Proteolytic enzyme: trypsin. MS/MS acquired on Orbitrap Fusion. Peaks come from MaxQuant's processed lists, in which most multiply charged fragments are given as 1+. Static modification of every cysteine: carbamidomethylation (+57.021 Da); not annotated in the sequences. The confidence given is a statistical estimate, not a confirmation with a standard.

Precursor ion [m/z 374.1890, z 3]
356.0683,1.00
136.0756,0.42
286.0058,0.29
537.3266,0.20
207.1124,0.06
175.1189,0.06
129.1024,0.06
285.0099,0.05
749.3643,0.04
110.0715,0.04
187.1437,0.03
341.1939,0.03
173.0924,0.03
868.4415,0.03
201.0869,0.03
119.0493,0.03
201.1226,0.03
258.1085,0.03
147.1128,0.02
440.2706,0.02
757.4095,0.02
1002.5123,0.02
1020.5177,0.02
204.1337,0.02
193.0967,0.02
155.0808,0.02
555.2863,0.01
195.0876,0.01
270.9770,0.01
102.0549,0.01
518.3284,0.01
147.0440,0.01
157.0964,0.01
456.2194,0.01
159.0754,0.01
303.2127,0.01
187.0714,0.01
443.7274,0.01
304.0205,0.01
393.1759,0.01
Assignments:
102.0549,immonium E
110.0715,immonium H
136.0756,immonium Y
175.1189,y1
207.1124,a2
258.1085,int AEG
303.2127,y2
440.2706,y3
443.7274,y7^2
537.3266,y4
757.4095,y6
868.4415,y7-H2O
Best hit: YAEGYPHKR (very high)
Modified residues: none
Formula: C51H73N15O14
Calculated monoisotopic mass: 1119.5461 Da
Bonds covered: 6 of 8
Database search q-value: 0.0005
Observed mass: 1119.545 Da